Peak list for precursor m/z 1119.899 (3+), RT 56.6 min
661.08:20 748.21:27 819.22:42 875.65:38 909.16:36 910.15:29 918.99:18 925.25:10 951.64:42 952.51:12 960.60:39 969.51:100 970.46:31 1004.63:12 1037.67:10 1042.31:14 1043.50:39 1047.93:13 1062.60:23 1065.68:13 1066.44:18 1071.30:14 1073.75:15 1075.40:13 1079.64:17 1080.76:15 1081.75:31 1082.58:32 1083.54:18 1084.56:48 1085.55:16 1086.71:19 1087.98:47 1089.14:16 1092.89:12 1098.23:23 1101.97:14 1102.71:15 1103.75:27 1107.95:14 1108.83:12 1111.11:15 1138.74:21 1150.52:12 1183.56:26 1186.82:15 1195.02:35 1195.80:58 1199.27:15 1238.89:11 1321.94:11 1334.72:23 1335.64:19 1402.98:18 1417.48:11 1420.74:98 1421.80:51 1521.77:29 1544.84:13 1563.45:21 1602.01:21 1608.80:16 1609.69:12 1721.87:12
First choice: [TMTpro]-ASEYITDVHSNDLSTPQILPSNEGVNPR (highly likely)
Theoretical neutral mass: 3356.6809 Da; Share of listed intensity explained: 48%; Source protein: Ubiquitin carboxyl-terminal hydrolase 33 (USP33, Q8TEY7); Protein's organism: Homo sapiens; Stretches of unproven order: A1-D7, S10-D12, S14-T15, P16-Q17, L19-R28
Fragment ions: 661.08: b9++; 819.22: b12++; 875.65: b13++; 918.99: y17++ or b14++; 960.60: b15-H2O++; 969.51: y9 or b6; 1081.75: b17++; 1082.58: y10; 1083.54: y10 isotope; 1084.56: b7; 1085.55: b7 isotope; 1087.98: y20++; 1138.74: b18++; 1183.56: b8; 1195.02: y22++ or b19++; 1420.74: y13; 1421.80: y13 isotope; 1521.77: b11 or y14; 1608.80: y15; 1609.69: y15 isotope; 1721.87: y16 or a13

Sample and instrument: The sample material stems from Homo sapiens. Conditions of this sample: strain: HEK293T; material: cultured cells; extract: AHA-labelled newly synthesized proteins, streptavidin enrichment. Protease for the digest: trypsin. MS instrument: Orbitrap Fusion Lumos | fragmentation: CID. Low-resolution MS/MS; allow 0.5 m/z on fragment masses.